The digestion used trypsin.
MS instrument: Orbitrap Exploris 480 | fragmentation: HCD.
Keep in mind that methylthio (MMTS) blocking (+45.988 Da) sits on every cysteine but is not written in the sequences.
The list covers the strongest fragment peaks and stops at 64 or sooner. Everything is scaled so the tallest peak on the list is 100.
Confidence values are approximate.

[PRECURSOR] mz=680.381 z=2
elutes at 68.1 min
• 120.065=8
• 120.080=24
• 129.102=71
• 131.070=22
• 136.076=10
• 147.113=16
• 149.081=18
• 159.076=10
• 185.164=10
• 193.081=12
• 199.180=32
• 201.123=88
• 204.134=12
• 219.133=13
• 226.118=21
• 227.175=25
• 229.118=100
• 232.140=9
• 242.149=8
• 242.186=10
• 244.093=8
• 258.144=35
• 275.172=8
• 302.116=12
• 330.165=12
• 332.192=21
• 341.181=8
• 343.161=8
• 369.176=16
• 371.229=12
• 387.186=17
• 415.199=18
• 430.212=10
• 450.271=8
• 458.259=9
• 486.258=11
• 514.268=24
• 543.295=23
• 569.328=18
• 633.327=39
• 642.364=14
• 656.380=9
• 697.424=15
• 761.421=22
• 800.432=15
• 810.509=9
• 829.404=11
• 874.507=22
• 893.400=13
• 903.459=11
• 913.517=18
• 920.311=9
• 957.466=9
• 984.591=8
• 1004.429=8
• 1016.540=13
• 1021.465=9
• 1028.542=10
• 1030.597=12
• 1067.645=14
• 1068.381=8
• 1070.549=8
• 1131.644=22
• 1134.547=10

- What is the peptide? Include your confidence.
  #1 VETGVIKPGM(+15.99)LVT | 90%
#2 VETGVIKP(+15.99)GMLVT | 5%
Too few site-determining ions to place the modification firmly.

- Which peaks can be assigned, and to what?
  y1 at 120.065; a2 at 201.123; y2 at 219.133; b2 at 229.118; int TGV at 258.144; int PGM(+15.99) at 302.116; b3 at 330.165; b4-H2O at 369.176; int TGVI at 371.229; b4 at 387.186; int PGM(+15.99)L at 415.199; int KPGM(+15.99) at 430.212; a5 at 458.259; b5 at 486.258; int PGM(+15.99)LV at 514.268; y6-CH4SO at 569.328; y6 at 633.327; y7-CH4SO at 697.424; y7 at 761.421; y8-CH4SO at 810.509; y8 at 874.507; b10 at 1028.542; y10 at 1030.597; y11-CH4SO at 1067.645; y11 at 1131.644